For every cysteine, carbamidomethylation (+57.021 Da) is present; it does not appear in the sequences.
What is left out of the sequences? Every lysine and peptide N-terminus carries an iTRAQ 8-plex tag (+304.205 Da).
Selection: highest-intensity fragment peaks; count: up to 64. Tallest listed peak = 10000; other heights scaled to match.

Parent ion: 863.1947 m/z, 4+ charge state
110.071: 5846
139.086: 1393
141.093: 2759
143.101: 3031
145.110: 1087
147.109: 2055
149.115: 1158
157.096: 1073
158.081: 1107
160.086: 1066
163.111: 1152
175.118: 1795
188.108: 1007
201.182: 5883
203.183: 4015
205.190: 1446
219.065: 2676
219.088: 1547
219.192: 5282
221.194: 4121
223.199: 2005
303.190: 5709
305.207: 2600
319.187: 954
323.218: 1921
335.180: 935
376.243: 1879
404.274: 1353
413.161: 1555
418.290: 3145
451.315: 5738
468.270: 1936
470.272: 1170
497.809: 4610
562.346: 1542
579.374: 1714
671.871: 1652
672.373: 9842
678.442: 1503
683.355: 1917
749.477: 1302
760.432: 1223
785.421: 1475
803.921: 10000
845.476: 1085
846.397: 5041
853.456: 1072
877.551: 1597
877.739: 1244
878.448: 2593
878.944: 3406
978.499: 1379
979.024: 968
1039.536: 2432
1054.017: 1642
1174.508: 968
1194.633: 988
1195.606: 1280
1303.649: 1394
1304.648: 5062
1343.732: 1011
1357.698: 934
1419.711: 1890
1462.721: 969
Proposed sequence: AKADSFDPEADLSHYSDDGAAVQK
Conf.: 99%
Could also be: none
Mass error: -0.5 ppm | Cleavages seen: 13 of 23 | Neutral mass: 3448.750 Da
Labelled peaks: immonium H (110.071), b1 (376.243), y1 (451.315), b4²⁺ (497.809), y2-NH3 (562.346), y2 (579.374), b7²⁺ (672.373), y3 (678.442), y4 (749.477), b9²⁺ (785.421), y6 (877.551), b11²⁺ (878.448), b11²⁺ 13C (878.944), b13²⁺ (978.499), y17²⁺ (1054.017), y9 (1194.633), b7 (1343.732), y10 (1357.698)

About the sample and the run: The sample was sourced from Penaeus vannamei. Digestion: trypsin. Instrument = Q Exactive HF.